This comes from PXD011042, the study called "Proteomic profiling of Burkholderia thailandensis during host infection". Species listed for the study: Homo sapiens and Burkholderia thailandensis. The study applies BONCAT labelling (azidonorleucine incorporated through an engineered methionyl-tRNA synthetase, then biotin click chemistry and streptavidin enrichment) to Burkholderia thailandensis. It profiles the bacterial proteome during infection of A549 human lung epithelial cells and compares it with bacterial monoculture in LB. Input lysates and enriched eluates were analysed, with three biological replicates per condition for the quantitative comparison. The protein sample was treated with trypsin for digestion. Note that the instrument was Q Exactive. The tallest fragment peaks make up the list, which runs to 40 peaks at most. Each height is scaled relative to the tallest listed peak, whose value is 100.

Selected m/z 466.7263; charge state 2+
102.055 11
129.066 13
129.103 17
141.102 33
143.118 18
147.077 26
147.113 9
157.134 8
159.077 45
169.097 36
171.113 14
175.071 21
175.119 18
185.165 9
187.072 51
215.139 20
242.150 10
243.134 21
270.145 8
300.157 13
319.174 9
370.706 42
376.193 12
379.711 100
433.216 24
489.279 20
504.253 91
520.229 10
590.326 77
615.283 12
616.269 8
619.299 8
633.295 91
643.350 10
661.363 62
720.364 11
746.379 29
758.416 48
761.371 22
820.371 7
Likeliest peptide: DALEANGSR, 0.99
Calculated monoisotopic mass: 931.4359 Da | Backbone bonds with an ion: 6 of 8 | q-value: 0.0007 | Residues whose order the peaks leave open: D1-A2, G7-S8
Peak annotations:
102.055  Imm-E
159.077  a2+
175.119  y1+
187.072  b2+
300.157  b3+
319.174  y3+
433.216  y4+
504.253  y5+
615.283  y6-H2O+
616.269  y6-NH3+
633.295  y6+
746.379  y7+